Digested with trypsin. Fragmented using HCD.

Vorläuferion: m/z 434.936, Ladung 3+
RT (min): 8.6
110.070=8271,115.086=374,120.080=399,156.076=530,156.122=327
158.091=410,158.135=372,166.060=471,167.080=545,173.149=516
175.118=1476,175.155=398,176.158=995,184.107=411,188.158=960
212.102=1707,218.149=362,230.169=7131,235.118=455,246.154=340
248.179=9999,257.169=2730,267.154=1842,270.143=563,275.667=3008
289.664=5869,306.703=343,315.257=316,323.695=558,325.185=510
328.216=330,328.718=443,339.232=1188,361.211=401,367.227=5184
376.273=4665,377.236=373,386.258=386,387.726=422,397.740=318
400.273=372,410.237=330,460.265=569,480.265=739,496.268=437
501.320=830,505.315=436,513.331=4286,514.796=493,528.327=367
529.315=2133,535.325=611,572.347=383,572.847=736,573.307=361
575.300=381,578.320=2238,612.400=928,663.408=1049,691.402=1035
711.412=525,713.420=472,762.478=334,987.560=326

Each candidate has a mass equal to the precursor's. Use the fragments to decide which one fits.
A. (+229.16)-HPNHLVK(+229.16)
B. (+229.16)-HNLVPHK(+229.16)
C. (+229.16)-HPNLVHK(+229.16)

Candidate C. b and y ions with a match: 4 for A, 4 for B and 9 for C.

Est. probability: 90%
Peak assignments: 110.070 imm H | 184.107 PN-CO internal | 212.102 PN internal | 230.169 tag ion | 257.169 y2^2+ | 289.664 b3^2+ | 306.703 y3^2+ | 325.185 PNL internal | 339.232 a1 | 367.227 b1 | 376.273 y1 | 513.331 y2 | 578.320 b3 | 612.400 y3 | 663.408 a4 | 691.402 b4